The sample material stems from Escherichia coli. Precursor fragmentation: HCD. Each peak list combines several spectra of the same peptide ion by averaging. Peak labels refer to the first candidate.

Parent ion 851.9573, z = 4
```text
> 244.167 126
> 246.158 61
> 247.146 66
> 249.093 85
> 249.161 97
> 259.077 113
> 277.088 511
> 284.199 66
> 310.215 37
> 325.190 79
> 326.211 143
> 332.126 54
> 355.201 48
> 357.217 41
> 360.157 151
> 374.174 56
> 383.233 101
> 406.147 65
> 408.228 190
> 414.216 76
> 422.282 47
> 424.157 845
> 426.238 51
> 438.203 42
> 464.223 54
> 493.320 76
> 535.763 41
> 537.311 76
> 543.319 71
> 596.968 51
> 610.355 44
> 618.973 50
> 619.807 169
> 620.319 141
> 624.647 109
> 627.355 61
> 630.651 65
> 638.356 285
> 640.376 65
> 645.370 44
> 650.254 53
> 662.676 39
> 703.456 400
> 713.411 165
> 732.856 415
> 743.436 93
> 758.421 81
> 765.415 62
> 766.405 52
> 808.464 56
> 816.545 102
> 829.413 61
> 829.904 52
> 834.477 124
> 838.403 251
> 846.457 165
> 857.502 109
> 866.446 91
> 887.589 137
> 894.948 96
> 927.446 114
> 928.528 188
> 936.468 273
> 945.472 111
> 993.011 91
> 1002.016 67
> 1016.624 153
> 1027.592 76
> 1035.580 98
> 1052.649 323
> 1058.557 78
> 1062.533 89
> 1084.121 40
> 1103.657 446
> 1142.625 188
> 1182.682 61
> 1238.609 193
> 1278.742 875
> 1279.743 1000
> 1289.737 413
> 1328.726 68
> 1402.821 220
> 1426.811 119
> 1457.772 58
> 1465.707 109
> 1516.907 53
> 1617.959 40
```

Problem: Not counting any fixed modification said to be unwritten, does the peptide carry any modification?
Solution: Yes, specifically oxidation on M8.

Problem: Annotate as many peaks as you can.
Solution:
a2: 249.161
internal-PNL: 325.190
b3: 414.216
y3: 422.282
internal-PNLT: 426.238
internal-PEPN: 438.203
y4: 493.320
b9(2+): 535.763
b16(3+): 596.968
b11(2+): 619.807
b11(2+) M+1: 620.319
b17(3+): 630.651
y11(2+): 645.370
y6: 703.456
b13(2+): 732.856
b6: 765.415
y7: 816.545
b15(2+): 838.403
b16(2+): 894.948
b17-H2O(2+): 936.468
b17(2+): 945.472
b18-H2O(2+): 993.011
b18(2+): 1002.016
y9: 1016.624
b19(2+): 1058.557
y19(2+): 1084.121
y10: 1103.657
b11: 1238.609
y11: 1289.737
y12: 1402.821

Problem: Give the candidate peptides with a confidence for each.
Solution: YLHTLHTM(ox)GPAPEPNLTILWSEALPIAFKK
Match probability: 0.99

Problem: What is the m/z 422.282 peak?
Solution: Ion y3 is the peak at m/z 422.282: the last 3 residues (FKK), charge 1+.

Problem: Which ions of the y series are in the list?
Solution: y3, y4, y6, y7, y9, y10, y11, y12 and y19.